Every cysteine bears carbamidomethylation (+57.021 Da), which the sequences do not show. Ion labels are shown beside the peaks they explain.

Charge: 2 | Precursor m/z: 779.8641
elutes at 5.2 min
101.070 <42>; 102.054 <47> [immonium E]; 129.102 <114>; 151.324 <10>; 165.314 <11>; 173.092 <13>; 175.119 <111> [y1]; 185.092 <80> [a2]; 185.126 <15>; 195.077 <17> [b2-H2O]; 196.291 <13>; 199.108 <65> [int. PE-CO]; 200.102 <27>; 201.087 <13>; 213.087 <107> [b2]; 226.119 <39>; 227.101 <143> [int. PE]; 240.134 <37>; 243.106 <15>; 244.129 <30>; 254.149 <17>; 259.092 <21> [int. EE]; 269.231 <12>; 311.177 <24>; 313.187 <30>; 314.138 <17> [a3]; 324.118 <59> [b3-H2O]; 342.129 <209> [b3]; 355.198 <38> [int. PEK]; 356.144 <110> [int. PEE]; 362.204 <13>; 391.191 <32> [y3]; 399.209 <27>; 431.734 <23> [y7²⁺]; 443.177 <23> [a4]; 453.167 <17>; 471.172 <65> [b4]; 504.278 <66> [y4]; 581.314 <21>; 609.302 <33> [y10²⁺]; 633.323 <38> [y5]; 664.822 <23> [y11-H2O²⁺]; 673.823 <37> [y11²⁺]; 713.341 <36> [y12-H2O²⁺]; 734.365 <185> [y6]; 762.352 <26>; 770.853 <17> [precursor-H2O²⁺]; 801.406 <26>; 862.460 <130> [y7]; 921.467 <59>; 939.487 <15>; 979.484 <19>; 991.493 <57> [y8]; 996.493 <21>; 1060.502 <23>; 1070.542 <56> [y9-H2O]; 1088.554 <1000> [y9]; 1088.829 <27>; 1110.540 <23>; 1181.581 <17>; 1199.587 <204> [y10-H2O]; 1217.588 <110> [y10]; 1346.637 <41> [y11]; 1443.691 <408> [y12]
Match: DPEEPEKTELSER
Certainty: 0.99
Not ruled out: none close
Elemental formula: C64H103N17O28; Monoisotopic mass: 1557.7158 Da; Mass error: -1.4 ppm; Share of listed intensity explained: 82%; Cleavages seen: 11 of 12; Observed mass: 1557.714 Da; Stretches of unproven order: S11-E12

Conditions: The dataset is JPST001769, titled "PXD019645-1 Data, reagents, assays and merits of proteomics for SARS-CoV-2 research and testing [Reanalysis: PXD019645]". Protease: trypsin. For these measurements the instrument was Orbitrap Fusion Lumos.